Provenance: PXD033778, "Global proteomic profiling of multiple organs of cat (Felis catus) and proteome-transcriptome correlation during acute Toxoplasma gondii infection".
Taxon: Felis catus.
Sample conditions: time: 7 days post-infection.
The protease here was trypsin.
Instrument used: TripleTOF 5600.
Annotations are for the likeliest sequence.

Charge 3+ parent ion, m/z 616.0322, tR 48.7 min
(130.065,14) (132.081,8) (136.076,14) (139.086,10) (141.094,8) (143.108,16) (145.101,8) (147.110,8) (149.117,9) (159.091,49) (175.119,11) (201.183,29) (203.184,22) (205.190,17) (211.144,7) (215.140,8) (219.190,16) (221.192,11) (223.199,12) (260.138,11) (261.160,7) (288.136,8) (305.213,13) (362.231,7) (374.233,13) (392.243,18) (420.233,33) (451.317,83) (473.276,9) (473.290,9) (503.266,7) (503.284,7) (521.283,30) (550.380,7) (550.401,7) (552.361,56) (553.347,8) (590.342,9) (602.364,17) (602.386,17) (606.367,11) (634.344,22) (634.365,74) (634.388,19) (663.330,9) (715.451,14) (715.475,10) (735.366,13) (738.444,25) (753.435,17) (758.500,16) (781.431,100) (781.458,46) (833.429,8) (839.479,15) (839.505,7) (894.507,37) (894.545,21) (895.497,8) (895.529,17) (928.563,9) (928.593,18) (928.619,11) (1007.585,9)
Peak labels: 159.091 (Imm-W), 261.160 (internal LF), 392.243 (a1), 420.233 (b1), 451.317 (y1), 503.284 (b2-18), 521.283 (b2), 552.361 (y2), 606.367 (a3), 634.365 (b3), 738.444 (y3), 753.435 (a4), 781.431 (b4), 839.505 (y4), 894.507 (b5), 1007.585 (b6)
Top candidate: (itraq8)-DTLFLITWTK(itraq8)
Chance of being right: 0.99
Monoisotopic mass: 1845.0861 Da
Cleavages seen: 9 of 9
Taxon: Felis catus
Precursor neutral mass: 1845.075 Da